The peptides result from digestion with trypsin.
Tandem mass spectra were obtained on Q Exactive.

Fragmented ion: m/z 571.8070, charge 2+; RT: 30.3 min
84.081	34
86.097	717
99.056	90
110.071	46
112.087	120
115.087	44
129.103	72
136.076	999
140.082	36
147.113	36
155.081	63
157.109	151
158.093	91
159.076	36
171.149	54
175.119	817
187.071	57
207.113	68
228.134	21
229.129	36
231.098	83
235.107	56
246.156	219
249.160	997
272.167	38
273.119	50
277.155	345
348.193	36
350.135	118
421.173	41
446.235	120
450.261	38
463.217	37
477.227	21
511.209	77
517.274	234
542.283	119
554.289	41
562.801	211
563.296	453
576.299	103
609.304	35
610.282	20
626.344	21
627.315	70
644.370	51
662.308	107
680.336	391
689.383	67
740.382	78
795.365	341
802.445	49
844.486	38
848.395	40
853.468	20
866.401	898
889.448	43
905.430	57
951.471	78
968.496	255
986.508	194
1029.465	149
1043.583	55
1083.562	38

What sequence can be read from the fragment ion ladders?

Precursor record: m/z 571.8070 | charge 2+ | neutral mass 1141.599 Da.

Reading from the C-terminal end, the y series starts at water plus a proton (19.018):
y1 175.119: +156.101 = R
y(n) 517.274: +342.155 = a stretch of undetermined residues
y(n) 889.448: +372.174 = possibly W + W
y(n) 986.508: +97.060 = P
Whole peptide (MH+) minus the last y ion: 156.10 = R

b series from the N-terminal end, starting value H+ (1.007):
b(n) 626.344: +625.337 = a stretch of undetermined residues
b(n) 740.382: +114.038 = N
b(n) 853.468: +113.086 = L/I
b(n) 968.496: +115.028 = D
Whole peptide (MH+, less water) minus the last b ion: 156.10 = R

Reading, N- to C-terminus: RP(372.174 Da)NLDR (unresolved stretches are given as masses). L = Leu or Ile.

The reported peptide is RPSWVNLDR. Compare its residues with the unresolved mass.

- SWV: calculated 372.180, observed 372.174
The peptide's calculated mass is 1141.599 Da.

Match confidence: 99%
Interpreted peaks:
| m/z | ion |
|---|---|
| 86.097 | Imm-L/I |
| 112.087 | Imm-R-17 |
| 157.109 | y1-18 |
| 158.093 | y1-17 |
| 175.119 | y1 |
| 273.119 | y2-17 |
| 517.274 | y4 |
| 562.801 | precursor-18(2+) |
| 563.296 | precursor-17(2+) |
| 626.344 | b5 |
| 740.382 | b6 |
| 853.468 | b7 |
| 889.448 | y7 |
| 951.471 | b8-17 |
| 968.496 | b8 |
| 986.508 | y8 |
Probable second peptide in the scan: LYADYAAEAR (2+, m/z 571.78): y2 246.156, b2 277.155, b3 348.193, y4 446.235, b4 463.217, y6 680.336, y7 795.365, y8 866.401, y9 1029.465